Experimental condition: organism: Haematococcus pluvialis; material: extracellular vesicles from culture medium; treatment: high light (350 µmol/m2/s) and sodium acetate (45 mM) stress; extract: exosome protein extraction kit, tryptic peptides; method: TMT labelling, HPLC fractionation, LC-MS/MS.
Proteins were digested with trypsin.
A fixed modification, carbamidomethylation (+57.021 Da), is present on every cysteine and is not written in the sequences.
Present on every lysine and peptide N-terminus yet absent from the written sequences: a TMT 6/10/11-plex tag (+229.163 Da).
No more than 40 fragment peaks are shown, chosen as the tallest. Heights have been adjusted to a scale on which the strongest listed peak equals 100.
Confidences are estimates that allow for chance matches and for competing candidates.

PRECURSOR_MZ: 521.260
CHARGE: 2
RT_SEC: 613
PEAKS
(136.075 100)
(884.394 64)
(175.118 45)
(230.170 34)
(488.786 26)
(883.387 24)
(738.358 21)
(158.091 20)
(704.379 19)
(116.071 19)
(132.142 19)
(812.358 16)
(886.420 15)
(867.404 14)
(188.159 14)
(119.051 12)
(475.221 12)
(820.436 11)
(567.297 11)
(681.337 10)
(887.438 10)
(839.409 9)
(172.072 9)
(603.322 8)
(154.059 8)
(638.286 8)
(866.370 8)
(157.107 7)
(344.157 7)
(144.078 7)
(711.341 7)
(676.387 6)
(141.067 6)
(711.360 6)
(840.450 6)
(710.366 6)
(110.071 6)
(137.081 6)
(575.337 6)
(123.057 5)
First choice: SSYGGGER (confidence 98%)
Modified residues: only the fixed ones
Share of listed intensity explained: 48%
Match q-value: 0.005
Source protein: Ribonucleoprotein, chloroplastic (HaLaN_17551, A0A699ZE66)
Position in protein: 207-214
Observed mass: 1040.505 Da
Residues whose order the peaks leave open: S1-S2
What each peak is: 136.08: Imm-Y, 157.11: y(1)-H2O, 158.09: y(1)-NH3, 172.07: internal-GGG, 175.12: y(1), 230.17: whole tag, 344.16: y(3)-NH3, 475.22: y(5), 567.30: b(3), 638.29: y(6), 681.34: b(5), 710.37: a(6), 738.36: b(6), 839.41: a(7), 867.40: b(7)